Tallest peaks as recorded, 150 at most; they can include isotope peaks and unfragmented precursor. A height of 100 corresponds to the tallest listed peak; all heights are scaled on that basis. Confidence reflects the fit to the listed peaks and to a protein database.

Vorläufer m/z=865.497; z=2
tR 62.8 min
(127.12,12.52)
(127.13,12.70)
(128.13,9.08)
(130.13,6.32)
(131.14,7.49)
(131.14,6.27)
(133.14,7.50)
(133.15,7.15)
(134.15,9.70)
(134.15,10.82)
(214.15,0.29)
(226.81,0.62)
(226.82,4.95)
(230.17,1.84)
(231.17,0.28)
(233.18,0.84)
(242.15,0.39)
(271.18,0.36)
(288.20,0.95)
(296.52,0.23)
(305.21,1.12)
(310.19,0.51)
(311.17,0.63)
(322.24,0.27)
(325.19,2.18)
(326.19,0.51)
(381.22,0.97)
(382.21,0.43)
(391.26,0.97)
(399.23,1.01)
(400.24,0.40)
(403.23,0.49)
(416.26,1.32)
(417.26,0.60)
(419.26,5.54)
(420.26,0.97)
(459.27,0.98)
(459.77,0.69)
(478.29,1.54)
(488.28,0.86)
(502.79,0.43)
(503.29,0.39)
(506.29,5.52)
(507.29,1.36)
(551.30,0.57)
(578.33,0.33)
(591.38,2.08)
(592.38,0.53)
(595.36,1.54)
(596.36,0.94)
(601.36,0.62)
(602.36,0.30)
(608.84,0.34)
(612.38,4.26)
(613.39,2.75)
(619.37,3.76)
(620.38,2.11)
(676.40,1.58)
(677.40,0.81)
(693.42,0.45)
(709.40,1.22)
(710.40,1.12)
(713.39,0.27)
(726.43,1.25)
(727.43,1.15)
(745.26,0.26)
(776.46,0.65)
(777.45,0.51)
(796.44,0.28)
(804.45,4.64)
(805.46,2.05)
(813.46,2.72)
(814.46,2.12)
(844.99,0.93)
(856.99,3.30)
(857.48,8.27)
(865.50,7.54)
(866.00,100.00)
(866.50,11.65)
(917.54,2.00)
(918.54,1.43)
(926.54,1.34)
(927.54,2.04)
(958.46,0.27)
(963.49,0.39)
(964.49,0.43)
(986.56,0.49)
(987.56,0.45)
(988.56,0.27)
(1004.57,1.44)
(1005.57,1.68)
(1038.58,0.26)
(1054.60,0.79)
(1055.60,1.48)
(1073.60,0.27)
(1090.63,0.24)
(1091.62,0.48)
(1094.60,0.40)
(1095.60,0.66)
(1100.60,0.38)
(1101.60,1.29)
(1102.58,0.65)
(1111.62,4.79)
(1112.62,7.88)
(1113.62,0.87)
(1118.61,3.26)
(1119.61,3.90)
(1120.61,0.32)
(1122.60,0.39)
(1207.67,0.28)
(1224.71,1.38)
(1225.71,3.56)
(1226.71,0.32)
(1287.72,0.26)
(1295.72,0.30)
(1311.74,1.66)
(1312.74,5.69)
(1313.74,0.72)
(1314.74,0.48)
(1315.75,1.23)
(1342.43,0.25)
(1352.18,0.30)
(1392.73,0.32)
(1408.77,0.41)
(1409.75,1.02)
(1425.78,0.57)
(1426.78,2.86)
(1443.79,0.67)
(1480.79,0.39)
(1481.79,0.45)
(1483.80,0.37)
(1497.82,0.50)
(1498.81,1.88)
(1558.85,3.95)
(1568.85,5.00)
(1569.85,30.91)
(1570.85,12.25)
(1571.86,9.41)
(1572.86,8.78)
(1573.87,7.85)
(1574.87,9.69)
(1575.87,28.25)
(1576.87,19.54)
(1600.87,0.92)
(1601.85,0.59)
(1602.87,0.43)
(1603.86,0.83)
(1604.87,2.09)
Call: (tmtpro)-NSIGQLSNPVQIR
Est. probability: 0.99
Competing matches: none found
Modified residues: a TMTpro tag on the N-terminus; Intensity explained: 37%; Backbone bonds with an ion: 10 of 12; Source protein: Large ribosomal subunit protein uL29 (rpmC, Q6MJ22); Position in protein: 32-44; Protein's organism: Bdellovibrio bacteriovorus; Residues the ladder does not order: P9-V10, I12-R13
Fragment annotation: 127.12: tag reporter; 127.13: tag reporter; 128.13: tag reporter; 130.13: tag reporter; 131.14: tag reporter; 131.14: tag reporter; 133.14: tag reporter; 133.15: tag reporter; 134.15: tag reporter; 134.15: tag reporter; 271.18: y2-NH3; 288.20: y2; 305.21: cleaved tag; 311.17: internal NPV; 325.19: internal PVQ; 326.19: internal PVQ iso1; 391.26: a1; 399.23: y3-NH3; 400.24: y3-NH3 iso1; 416.26: y3; 417.26: y3 iso1; 419.26: b1; 420.26: b1 iso1; 478.29: a2; 488.28: b2-H2O; 506.29: b2; 507.29: b2 iso1; 591.38: a3; 592.38: a3 iso1; 595.36: y5-NH3; 596.36: y5-NH3 iso1; 601.36: b3-H2O; 602.36: b3-H2O iso1; 612.38: y5; 613.39: y5 iso1; 619.37: b3; 620.38: b3 iso1; 676.40: b4; 677.40: b4 iso1; 709.40: y6-NH3; 710.40: y6-NH3 iso1; 726.43: y6; 727.43: y6 iso1; 776.46: a5; 796.44: y7-NH3; 804.45: b5; 805.46: b5 iso1; 813.46: y7; 814.46: y7 iso1; 856.99: p-NH3^2; 865.50: p^2; 917.54: b6; 918.54: b6 iso1; 926.54: y8; 986.56: b7-H2O; 987.56: b7-H2O iso1; 988.56: b7-H2O iso2; 1004.57: b7; 1005.57: b7 iso1; 1054.60: y9; 1094.60: y10-NH3; 1100.60: b8-H2O; 1111.62: y10; 1118.61: b8; 1119.61: b8 iso1; 1120.61: b8 iso2; 1207.67: y11-NH3; 1224.71: y11; 1311.74: y12

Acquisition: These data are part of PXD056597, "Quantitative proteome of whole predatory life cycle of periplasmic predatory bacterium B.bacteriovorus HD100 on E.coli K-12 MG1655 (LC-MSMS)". The sample comes from Bdellovibrio bacteriovorus HD100. The sample: strain: HD100 and K-12 MG1655; material: cell pellet; genotype: wild type; medium: Ca/HEPES buffer. Digested with trypsin. Data acquired on Orbitrap Fusion Lumos.